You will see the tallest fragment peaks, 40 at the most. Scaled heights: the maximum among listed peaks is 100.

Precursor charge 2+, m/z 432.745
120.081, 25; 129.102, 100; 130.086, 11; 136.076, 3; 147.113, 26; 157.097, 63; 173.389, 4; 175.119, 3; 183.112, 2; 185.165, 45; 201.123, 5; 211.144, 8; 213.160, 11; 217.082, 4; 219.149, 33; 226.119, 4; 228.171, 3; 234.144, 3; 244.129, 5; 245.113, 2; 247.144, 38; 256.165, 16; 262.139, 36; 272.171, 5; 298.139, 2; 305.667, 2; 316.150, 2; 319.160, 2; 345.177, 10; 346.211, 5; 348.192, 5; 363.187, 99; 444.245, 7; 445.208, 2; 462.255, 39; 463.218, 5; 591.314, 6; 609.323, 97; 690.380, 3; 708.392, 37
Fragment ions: 147.113 [y1 +K], 262.139 [y2 +D], 363.187 [y3 +T], 462.255 [y4 +V], 609.323 [y5 +F], 708.392 [y6 +V], 157.097 [b1 +[+43.0058]-L], 256.165 [b2 +V], 130.086 [y1-NH3], 244.129 [y2-H2O], 245.113 [y2-NH3], 345.177 [y3-H2O], 444.245 [y4-H2O], 591.314 [y5-H2O], 690.380 [y6-H2O], 129.102 [a1], 228.171 [a2], 183.112 [internal VT-H2O], 201.123 [internal VT], 217.082 [internal TD], 219.149 [internal VF-CO], 247.144 [internal VF], 298.139 [internal VTD-H2O], 316.150 [internal VTD], 346.211 [internal VFV], 348.192 [internal FVT], 463.218 [internal FVTD], 120.081 [imm(F)]
Sequence: [+43.0058]-LVFVTDK
Certainty: 90%
Modifications: carbamylation on the N-terminus | Calculated monoisotopic mass: 863.4753 Da | Stretches of unproven order: none

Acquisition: Digested with trypsin. Mass spectrometer: Orbitrap Fusion. Fragmentation method: HCD.